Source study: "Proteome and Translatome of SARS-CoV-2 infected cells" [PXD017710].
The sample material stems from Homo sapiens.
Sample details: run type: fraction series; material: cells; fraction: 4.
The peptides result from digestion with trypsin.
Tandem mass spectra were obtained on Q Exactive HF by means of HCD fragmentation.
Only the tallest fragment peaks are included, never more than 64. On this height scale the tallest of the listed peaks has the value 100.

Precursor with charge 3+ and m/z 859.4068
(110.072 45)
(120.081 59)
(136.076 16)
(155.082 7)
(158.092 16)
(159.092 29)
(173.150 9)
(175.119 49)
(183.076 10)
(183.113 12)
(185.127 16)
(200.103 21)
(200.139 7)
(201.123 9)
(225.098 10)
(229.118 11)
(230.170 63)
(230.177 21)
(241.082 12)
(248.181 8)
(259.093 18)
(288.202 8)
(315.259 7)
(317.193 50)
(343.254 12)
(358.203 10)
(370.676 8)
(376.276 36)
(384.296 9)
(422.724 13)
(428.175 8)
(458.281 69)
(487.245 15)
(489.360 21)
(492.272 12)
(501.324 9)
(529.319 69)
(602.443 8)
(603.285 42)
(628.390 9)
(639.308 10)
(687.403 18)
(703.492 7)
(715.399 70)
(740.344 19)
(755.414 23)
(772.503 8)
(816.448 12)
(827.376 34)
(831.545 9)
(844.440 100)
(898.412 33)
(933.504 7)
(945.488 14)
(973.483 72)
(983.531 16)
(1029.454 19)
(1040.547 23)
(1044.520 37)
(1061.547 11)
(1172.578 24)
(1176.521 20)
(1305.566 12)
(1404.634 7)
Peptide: [+229.1629]-LDAWEEAQVEFMASHGNDAAR
ID confidence: 99%
PTMs: a TMT 6/10/11-plex tag on the N-terminus; Formula: C108[13C]4H167N30[15N]O37S; Calculated mass: 2575.1964 Da; Error: +0.8 ppm; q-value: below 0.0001; Protein: Arf-GAP with dual PH domain-containing protein 1 (ADAP1, O75689); Residues: 62-82; Precursor neutral mass: 2575.199 Da
Peak identities: imm H (110.07); imm F (120.08); y1-NH3 (158.09); imm W (159.09); y1 (175.12); int(AQ) (200.10); int(VE-CO) (201.12); int(SH) (225.10); int(VE) (229.12); tag ion (230.17); int(EE-H2O) (241.08); int(EE) (259.09); a1 (315.26); y3 (317.19); b1 (343.25); y7²⁺ (370.68); b2 (458.28); a3 (501.32); b3 (529.32); y6 (603.29); a4 (687.40); b4 (715.40); y7 (740.34); a5 (816.45); y8 (827.38); b5 (844.44); y9 (898.41); a6 (945.49); b6 (973.48); y10 (1029.45); b7 (1044.52); b8 (1172.58); y11 (1176.52); y12 (1305.57); y13 (1404.63)